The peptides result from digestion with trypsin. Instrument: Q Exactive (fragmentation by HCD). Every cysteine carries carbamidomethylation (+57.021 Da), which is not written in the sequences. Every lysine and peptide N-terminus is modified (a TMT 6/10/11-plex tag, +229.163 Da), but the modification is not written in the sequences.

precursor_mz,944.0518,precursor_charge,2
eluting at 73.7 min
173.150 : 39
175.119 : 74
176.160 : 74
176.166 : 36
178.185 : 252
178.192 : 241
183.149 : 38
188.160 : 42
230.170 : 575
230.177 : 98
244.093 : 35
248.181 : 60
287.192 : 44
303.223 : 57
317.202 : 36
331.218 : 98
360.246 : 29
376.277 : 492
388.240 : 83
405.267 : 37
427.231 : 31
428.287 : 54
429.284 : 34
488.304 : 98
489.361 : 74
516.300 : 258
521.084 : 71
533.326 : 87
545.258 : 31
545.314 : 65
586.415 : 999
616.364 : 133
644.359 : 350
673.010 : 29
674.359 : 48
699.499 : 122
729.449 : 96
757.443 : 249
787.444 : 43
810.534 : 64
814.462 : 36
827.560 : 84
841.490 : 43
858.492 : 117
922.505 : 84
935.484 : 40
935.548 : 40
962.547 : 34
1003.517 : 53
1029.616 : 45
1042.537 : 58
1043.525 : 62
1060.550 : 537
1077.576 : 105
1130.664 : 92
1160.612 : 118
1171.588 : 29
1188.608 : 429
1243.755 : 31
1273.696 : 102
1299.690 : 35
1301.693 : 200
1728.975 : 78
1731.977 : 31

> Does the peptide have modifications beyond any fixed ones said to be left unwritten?
No modifications to list.

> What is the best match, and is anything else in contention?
{"TGQQLTSDQLPIK": 0.99}

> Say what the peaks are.
376.28 is y1, 489.36 is y2, 586.42 is y3, 699.50 is y4, 827.56 is y5, 1029.62 is y7, 1130.66 is y8, 1243.76 is y9, 331.22 is b1, 388.24 is b2, 516.30 is b3, 644.36 is b4, 757.44 is b5, 858.49 is b6, 1060.55 is b8, 1188.61 is b9, 1301.69 is b10, 810.53 is y5-NH3, 1042.54 is b8-H2O, 1043.53 is b8-NH3, 1171.59 is b9-NH3, 303.22 is a1, 360.25 is a2, 488.30 is a3, 616.36 is a4, 729.45 is a5, 1160.61 is a9, 1273.70 is a10, 935.55 is precursor-NH3++, 244.09 is int DQ, 427.23 is int GQQL, 230.17 is intact tag

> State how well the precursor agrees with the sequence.
The theoretical m/z is 944.0512, which gives an error of +0.6 ppm.

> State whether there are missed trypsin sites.
Zero missed sites.

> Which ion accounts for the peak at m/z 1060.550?
The ion b8 accounts for m/z 1060.550: the first 8 residues (TGQQLTSD), charge 1+.

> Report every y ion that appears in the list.
y1, y2, y3, y4, y5, y7, y8 and y9.